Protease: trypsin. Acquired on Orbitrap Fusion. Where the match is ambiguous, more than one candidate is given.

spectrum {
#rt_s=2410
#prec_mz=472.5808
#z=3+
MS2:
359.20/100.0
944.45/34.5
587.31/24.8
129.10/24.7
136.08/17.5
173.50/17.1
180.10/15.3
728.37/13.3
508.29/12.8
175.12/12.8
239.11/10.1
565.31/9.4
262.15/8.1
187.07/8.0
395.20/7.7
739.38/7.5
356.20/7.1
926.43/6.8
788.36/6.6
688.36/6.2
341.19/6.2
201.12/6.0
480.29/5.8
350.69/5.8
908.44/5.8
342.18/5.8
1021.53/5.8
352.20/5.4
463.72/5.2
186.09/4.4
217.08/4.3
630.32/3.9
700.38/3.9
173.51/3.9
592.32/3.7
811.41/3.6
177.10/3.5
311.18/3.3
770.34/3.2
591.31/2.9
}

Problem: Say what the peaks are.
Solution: y3 (359.20), b9 (944.45), y5 (587.31), a2 (129.10), imm. Y (136.08), y3 2+ (180.10), b7 (728.37), b5 (508.29), y1 (175.12), int TH (239.11), b6 (565.31), y2 (262.15), b4 (395.20), b9-H2O (926.43), y6 (688.36), y3-H2O (341.19), int VT (201.12), a5 (480.29), y8 (908.44), y3-NH3 (342.18), y9 (1021.53), int THI (352.20), b9-H2O 2+ (463.72), int TD (217.08), y11 2+ (630.32), a7 (700.38), b8-H2O (811.41)

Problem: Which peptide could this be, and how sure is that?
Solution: GVTHIGYTDLPSR
Match confidence: very strong

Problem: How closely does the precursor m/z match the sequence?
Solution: The deviation from the calculated m/z of 472.5808 is +0.1 ppm.